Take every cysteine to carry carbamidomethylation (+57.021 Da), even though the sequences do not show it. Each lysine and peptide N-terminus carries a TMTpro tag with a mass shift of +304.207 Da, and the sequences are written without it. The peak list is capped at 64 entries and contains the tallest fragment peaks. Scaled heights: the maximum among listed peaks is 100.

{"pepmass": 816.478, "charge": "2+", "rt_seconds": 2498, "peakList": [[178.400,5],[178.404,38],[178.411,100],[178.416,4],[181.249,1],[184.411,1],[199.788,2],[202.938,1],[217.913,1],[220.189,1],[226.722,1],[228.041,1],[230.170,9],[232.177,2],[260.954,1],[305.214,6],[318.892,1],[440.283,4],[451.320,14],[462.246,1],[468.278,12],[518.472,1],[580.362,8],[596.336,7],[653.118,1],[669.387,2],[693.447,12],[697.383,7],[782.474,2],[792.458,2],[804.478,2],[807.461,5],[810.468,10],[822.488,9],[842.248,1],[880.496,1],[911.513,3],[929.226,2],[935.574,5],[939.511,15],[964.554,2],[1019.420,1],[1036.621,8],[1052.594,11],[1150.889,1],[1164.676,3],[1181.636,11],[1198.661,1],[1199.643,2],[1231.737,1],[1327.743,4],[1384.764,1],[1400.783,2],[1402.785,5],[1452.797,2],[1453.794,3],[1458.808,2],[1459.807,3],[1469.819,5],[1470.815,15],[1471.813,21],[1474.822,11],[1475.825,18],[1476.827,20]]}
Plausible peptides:
1. YQTLELEK [99%]
PTMs: only the fixed ones | Monoisotopic mass: 1630.9427 Da | Measured neutral mass: 1630.941 Da | Order taken from the database: none
Assigned peaks: y1 +K (451.320); y2 +E (580.362); y3 +L (693.447); y4 +E (822.488); y5 +L (935.574); y6 +T (1036.621); y7 +Q (1164.676); b1 +Y (468.278); b2 +Q (596.336); b3 +T (697.383); b4 +L (810.468); b5 +E (939.511); b6 +L (1052.594); b7 +E (1181.636); y4-H2O (804.478); b4-H2O (792.458); a1 (440.283); a3 (669.387); a4 (782.474); a5 (911.513); whole tag (305.214)

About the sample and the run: The biological source of the sample is Homo sapiens. The sample: strain: HCT116; material: cell lysate; extract: soluble fraction after 48-58 °C heat gradient; multiplexed treatments: water control, O-acetyl-ADP-ribose, ADP-ribose, nicotinamide, NAD, AMP (1 mM each). Protease for the digest: trypsin. MS instrument: Orbitrap Fusion Lumos | fragmentation: HCD.